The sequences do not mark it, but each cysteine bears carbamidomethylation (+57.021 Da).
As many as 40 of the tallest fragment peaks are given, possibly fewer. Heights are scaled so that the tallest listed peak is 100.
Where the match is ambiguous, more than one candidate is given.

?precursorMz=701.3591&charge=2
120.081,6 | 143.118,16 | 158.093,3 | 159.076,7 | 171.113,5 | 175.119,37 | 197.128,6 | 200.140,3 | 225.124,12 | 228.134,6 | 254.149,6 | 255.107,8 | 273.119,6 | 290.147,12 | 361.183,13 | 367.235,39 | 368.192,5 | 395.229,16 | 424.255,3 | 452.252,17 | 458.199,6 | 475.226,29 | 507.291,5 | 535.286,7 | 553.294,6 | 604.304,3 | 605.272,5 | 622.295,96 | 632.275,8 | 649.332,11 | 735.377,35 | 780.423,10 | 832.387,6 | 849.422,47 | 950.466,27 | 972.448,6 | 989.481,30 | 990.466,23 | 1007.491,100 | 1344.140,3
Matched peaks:
mz,ion
1007.491,y(9)
622.295,y(5)
849.422,y(7)
367.235,a(4)
175.119,y(1)
735.377,y(6)
989.481,y(9)-H2O
475.226,y(4)
950.466,y(8)
990.466,y(9)-NH3
452.252,b(5)
395.229,b(4)
143.118,LG-CO internal
361.183,y(3)
225.124,b(2)
290.147,y(2)
649.332,b(7)-H2O
780.423,b(8)
159.076,GT internal
535.286,b(6)-H2O
553.294,b(6)
254.149,a(3)
197.128,a(2)
273.119,y(2)-NH3
458.199,y(4)-NH3
832.387,y(7)-NH3
228.134,NI internal
120.081,F immonium
605.272,y(5)-NH3
171.113,LG internal
368.192,y(6)(2+)
200.140,NI-CO internal
158.093,y(1)-NH3
424.255,a(5)
Candidates, best first:
1) (-17.03)-QLGLGTNIFNADR | confident, 99%
Chemical formula: C61H96N18O20 | Calculated monoisotopic mass: 1400.7048 Da | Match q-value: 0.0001 | Source protein: Plasma membrane ATPase (BJF96_g5017, A0A2J8C3N6) | Residues: 576-588 | Organism: Verticillium dahliae | Order not shown by the fragments: Q1-L2, G3-L4

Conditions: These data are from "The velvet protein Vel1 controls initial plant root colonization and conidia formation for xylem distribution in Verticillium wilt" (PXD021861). The sample originates from Verticillium dahliae JR2. Experimental condition: strain: JR2; material: mycelium; medium: potato dextrose medium; time: 72 h growth; extract: GFP-Trap affinity pull-down. Cleaved with trypsin. The mass spectrometer was Q Exactive HF. Processing: isotope clusters collapsed and converted to charge 1; other peaks left as measured.